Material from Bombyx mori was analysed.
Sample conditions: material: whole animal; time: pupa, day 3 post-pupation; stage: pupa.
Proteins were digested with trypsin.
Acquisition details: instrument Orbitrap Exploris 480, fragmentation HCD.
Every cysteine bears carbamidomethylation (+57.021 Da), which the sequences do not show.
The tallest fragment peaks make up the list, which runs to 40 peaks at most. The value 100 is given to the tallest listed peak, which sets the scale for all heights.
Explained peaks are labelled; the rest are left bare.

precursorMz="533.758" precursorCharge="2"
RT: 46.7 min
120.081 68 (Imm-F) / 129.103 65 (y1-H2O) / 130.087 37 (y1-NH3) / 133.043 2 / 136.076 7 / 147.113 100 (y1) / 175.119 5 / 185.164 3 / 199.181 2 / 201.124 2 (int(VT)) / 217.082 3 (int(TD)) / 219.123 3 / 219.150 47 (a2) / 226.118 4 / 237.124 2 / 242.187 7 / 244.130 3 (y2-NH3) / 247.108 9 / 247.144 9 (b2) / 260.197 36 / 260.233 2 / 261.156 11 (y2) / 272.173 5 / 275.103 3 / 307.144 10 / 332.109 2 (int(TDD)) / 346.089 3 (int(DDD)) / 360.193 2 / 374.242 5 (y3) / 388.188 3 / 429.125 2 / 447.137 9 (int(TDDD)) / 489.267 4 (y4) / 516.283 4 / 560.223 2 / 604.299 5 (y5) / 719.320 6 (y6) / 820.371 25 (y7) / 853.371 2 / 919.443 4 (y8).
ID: FVTDDDLNK (prob. 99%)
Elemental formula: C46H71N11O18 | Theoretical neutral mass: 1065.4979 Da